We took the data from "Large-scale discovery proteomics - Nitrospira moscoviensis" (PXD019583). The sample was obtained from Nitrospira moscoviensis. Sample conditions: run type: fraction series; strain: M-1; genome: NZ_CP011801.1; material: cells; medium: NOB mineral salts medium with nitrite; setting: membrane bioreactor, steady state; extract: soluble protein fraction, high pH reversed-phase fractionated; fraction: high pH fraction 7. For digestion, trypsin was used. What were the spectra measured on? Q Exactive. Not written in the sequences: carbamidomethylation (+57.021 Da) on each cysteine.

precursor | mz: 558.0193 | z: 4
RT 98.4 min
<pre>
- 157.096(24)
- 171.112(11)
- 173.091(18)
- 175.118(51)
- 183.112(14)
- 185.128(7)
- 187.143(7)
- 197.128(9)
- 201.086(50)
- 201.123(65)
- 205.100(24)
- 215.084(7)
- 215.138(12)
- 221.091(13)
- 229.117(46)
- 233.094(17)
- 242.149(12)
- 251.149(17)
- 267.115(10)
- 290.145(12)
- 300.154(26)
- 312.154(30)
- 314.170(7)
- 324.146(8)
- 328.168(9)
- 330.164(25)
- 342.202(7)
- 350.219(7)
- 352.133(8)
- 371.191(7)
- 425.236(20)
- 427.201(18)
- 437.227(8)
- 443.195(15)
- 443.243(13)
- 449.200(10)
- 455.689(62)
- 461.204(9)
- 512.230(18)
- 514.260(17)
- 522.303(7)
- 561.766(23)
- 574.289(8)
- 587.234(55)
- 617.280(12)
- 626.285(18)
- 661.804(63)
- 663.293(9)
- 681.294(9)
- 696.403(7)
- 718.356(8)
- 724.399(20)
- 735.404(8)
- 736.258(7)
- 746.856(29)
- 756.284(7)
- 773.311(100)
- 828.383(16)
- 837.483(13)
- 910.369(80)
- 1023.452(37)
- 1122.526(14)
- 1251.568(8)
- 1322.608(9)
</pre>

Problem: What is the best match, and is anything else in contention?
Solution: IDITMYGIAEVLHWCHDR
Estimated confidence: 99%

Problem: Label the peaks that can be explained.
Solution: 175.118 [y1], 290.145 [y2], 427.201 [y3], 587.234 [y4], 773.311 [y5], 910.369 [y6], 455.689 [y6^2], 1023.452 [y7], 512.230 [y7^2], 1122.526 [y8], 561.766 [y8^2], 1251.568 [y9], 626.285 [y9^2], 1322.608 [y10], 661.804 [y10^2], 746.856 [y12^2], 828.383 [y13^2], 229.117 [b2], 342.202 [b3], 574.289 [b5], 205.100 [y3-H2O^2], 756.284 [y5-NH3], 617.280 [y9-H2O^2], 425.236 [b4-H2O], 201.123 [a2], 171.112 [internal GI], 173.091 [internal AE-CO], 185.128 [internal IA], 187.143 [internal IT-CO], 197.128 [internal IT-H2O], 201.086 [internal AE], 215.084 [internal TM-H2O], 215.138 [internal IT], 221.091 [internal YG], 233.094 [internal TM], 242.149 [internal GIA], 251.149 [internal LH], 300.154 [internal AEV], 312.154 [internal DIT-H2O], 314.170 [internal IAE], 324.146 [internal HW], 330.164 [internal DIT], 350.219 [internal VLH], 352.133 [internal MYG], 371.191 [internal GIAE], 437.227 [internal LHW], 461.204 [internal DITM]
Further peaks fit a co-eluting peptide: REDIPLLVEAFLQK, charge 3, m/z 557.65; its peaks: 514.260 [b4], 724.399 [b6], 735.404 [y6], 837.483 [b7]